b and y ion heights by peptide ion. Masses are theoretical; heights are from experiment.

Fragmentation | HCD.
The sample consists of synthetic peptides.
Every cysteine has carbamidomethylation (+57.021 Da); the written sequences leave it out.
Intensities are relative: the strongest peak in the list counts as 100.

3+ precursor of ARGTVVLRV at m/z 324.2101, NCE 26
118.086 <1> y_1
228.146 <3> b_2
243.145 <3> b_5++
243.674 <4> y_4++
274.187 <10> y_2
386.215 <39> b_4
387.271 <100> y_3
485.283 <56> b_5
486.340 <63> y_4
584.352 <2> b_6
585.408 <3> y_5

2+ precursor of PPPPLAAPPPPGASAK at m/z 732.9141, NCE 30
147.113 <20> y_1
195.113 <13> b_2
218.150 <4> y_2
305.182 <4> y_3
530.293 <3> y_6
587.335 <12> y_13++
627.346 <6> y_7
635.861 <100> y_14++
644.377 <9> b_7
684.388 <55> y_15++
821.452 <25> y_9
892.489 <5> y_10
1173.663 <6> y_13
1270.715 <14> y_14

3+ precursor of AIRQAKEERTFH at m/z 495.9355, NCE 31
156.077 <100> y_1
235.148 <5> b_4++
303.145 <6> y_2
341.230 <11> b_3
345.172 <26> y_5++
399.235 <12> b_7++
404.193 <5> y_3
409.693 <6> y_6++
469.288 <16> b_4
473.741 <5> y_7++
509.259 <13> y_8++
540.325 <28> b_5
541.807 <5> b_9++
573.289 <4> y_9++
592.331 <12> b_10++
665.865 <86> b_11++
668.420 <7> b_6
689.337 <15> y_5
797.463 <10> b_7
818.379 <34> y_6
926.505 <3> b_8
946.474 <8> y_7

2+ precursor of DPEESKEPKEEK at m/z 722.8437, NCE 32
147.113 <6> y_1
213.087 <7> b_2
276.155 <11> y_2
342.130 <10> b_3
405.198 <5> y_3
471.172 <6> b_4
616.804 <8> y_10++
630.346 <21> y_5
665.330 <100> y_11++
759.388 <8> y_6
815.342 <7> b_7
887.483 <5> y_7
974.515 <13> y_8
1103.558 <11> y_9

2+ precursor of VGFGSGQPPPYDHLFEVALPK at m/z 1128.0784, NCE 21
147.113 <2> y_1
244.166 <53> y_2
357.250 <10> y_3
428.287 <11> y_4
448.219 <2> b_5
527.355 <6> y_5
633.299 <100> b_7
656.398 <2> y_6
714.880 <3> y_12++
730.352 <14> b_8
763.406 <2> y_13++
803.466 <3> y_7
811.932 <48> y_14++
827.405 <3> b_9
904.473 <5> y_16++
914.439 <2> b_17++
916.550 <1> y_8
947.989 <3> y_17++
949.957 <16> b_18++
976.499 <9> y_18++
1006.499 <32> b_19++
1050.033 <9> y_19++
1053.609 <8> y_9
1078.544 <3> y_20++
1087.521 <2> b_11
1168.636 <3> y_10
1202.548 <4> b_12
1428.752 <4> y_12
1525.805 <15> y_13
1622.858 <93> y_14
1807.938 <2> y_16
1827.870 <3> b_17
1898.907 <1> b_18